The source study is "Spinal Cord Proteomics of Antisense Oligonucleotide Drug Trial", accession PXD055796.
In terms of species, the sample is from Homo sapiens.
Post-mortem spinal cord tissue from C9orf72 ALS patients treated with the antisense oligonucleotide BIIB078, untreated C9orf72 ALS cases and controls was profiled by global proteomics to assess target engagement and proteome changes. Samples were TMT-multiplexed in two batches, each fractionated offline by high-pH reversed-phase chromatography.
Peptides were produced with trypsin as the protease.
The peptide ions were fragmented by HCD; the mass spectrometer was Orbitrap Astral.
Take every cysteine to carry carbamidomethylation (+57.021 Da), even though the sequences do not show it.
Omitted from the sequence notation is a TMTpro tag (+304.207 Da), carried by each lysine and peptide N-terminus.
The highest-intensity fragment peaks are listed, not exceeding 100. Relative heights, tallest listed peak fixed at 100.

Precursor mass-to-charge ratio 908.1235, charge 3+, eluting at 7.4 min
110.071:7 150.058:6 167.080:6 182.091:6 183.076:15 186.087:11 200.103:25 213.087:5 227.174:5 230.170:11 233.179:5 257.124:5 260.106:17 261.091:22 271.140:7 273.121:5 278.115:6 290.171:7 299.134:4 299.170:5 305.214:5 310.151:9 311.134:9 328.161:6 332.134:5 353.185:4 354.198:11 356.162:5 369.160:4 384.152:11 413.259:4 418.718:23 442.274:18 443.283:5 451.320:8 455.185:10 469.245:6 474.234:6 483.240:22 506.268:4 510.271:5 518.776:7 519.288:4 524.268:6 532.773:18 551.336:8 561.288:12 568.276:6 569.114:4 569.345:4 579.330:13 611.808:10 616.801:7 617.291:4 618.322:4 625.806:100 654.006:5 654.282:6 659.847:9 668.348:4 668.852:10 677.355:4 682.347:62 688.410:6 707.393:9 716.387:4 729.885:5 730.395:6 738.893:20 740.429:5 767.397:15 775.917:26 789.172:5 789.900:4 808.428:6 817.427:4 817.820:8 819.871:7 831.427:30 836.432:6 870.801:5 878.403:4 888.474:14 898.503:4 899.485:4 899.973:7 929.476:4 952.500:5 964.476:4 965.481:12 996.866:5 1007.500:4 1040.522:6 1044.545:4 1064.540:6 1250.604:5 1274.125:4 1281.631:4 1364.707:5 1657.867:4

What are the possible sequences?
HHQEEVGELLGQIQGSGAAQAQM
ID confidence: 99%
Lower-ranked matches: -

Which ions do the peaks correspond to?
150.058: y1 +M; 278.115: y2 +Q; 442.274: b1 +H; 579.330: b2 +H; 290.171: b2²⁺; 707.393: b3 +Q; 354.198: b3²⁺; 836.432: b4 +E; 418.718: b4²⁺; 965.481: b5 +E; 483.240: b5²⁺; 1064.540: b6 +V; 532.773: b6²⁺; 561.288: b7²⁺ +G; 1250.604: b8 +E; 625.806: b8²⁺; 682.347: b9²⁺ +L; 738.893: b10²⁺ +L; 767.397: b11²⁺ +G; 831.427: b12²⁺ +Q; 260.106: y2-H2O; 261.091: y2-NH3; 474.234: b5-H2O²⁺; 524.268: b6-NH3²⁺; 616.801: b8-H2O²⁺; 617.291: b8-NH3²⁺; 729.885: b10-H2O²⁺; 551.336: a2; 186.087: internal GQ; 200.103: internal AQ; 227.174: internal LL; 271.140: internal AAQ; 273.121: internal QGS; 299.170: internal LGQ; 328.161: internal QAQ; 110.071: Imm-H; 305.214: whole tag